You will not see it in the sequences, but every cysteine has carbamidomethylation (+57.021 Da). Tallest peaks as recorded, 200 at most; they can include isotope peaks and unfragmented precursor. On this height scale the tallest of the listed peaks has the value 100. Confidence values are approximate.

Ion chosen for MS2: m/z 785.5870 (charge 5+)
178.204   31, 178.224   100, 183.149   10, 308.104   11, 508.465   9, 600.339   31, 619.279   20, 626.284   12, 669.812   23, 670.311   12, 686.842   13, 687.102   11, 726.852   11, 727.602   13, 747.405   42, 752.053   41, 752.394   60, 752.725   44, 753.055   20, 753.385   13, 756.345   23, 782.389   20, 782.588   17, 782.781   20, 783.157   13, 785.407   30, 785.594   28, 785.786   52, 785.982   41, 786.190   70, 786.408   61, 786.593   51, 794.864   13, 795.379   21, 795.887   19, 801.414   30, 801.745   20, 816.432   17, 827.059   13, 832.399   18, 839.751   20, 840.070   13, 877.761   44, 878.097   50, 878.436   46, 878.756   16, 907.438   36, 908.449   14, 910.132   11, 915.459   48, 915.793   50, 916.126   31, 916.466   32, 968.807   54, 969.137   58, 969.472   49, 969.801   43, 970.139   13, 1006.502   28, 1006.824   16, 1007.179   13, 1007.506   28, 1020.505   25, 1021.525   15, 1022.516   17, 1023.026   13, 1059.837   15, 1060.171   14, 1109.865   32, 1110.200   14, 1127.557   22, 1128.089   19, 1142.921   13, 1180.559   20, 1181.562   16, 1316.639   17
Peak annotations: 619.28 (y(6)), 756.35 (y(7) +H), 626.28 (y(11)++), 669.81 (y(12)++ +S), 794.86 (y(14)++ +HL), 1022.52 (y(18)++), 1127.56 (y(20)++ +PI), 752.05 (y(20)+++), 877.76 (y(23)+++ +DDF), 915.46 (y(24)+++ +L), 968.81 (y(25)+++ +C), 1006.50 (y(26)+++ +L), 1059.84 (y(27)+++ +C), 600.34 (b(6)), 747.41 (b(7) +F), 907.44 (b(8) +C), 1020.51 (b(9) +L), 1180.56 (b(10) +C), 670.31 (y(12)++ iso1), 752.39 (y(20)+++ iso1), 752.73 (y(20)+++ iso2), 753.06 (y(20)+++ iso3), 878.10 (y(23)+++ iso1), 878.44 (y(23)+++ iso2), 908.45 (b(8) iso1), 915.79 (y(24)+++ iso1), 916.13 (y(24)+++ iso2), 916.47 (y(24)+++ iso3), 969.14 (y(25)+++ iso1), 969.47 (y(25)+++ iso2), 969.80 (y(25)+++ iso3), 1023.03 (y(18)++ iso1), 1060.17 (y(27)+++ iso1), 1181.56 (b(10) iso1)
Possible sequences:
  KVDSAVFCLCLDDFPIKDLVHLSHNMLHGDGTNR	very likely, 90%
Modifications: only the fixed ones
Elemental formula: C170H267N49O52S3
Calculated monoisotopic mass: 3922.8917 Da
Bond coverage: 13 of 33
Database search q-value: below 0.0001
Measured neutral mass: 3922.899 Da

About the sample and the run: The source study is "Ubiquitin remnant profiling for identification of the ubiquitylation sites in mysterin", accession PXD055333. Origin (species): Homo sapiens. Sample conditions: strain: HEK293T; material: cells; genotype: mysterin RING finger and RZ finger mutant (H4014N/H4509A) overexpression; extract: K-ε-GG ubiquitin remnant peptide enrichment. Proteolysis was carried out with trypsin. Setup: Orbitrap Fusion Lumos, HCD.